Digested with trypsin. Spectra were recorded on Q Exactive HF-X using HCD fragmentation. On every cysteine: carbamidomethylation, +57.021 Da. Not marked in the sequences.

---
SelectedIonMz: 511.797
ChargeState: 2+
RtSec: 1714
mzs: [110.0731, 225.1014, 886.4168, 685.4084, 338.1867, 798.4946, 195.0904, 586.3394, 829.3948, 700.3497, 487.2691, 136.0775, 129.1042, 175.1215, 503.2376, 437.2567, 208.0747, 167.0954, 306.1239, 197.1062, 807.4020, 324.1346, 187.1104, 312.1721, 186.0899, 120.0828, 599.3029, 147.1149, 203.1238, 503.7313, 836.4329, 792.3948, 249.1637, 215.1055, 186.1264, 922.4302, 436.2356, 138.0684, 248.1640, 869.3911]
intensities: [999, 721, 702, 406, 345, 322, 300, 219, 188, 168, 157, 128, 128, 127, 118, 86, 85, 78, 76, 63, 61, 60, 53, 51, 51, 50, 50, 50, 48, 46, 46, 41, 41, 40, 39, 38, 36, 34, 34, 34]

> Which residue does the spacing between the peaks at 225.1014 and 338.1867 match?
The match is leucine or isoleucine (L/I): gap 113.0853, residue mass 113.0841.

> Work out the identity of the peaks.
110.0731 is Imm-H, 175.1215 is y1, 197.1062 is a2, 225.1014 is b2, 312.1721 is y3-NH3, 338.1867 is b3, 437.2567 is b4, 487.2691 is y5, 586.3394 is y6, 685.4084 is y7, 798.4946 is y8

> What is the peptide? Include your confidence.
SHIVVGTPGR (prob. 0.99)
Likely co-fragmented peptide: HGETYFNR, charge 2, m/z 512.24; its peaks: 195.0904 is b2, 324.1346 is b3, 436.2356 is y3, 599.3029 is y4, 700.3497 is y5, 829.3948 is y6, 886.4168 is y7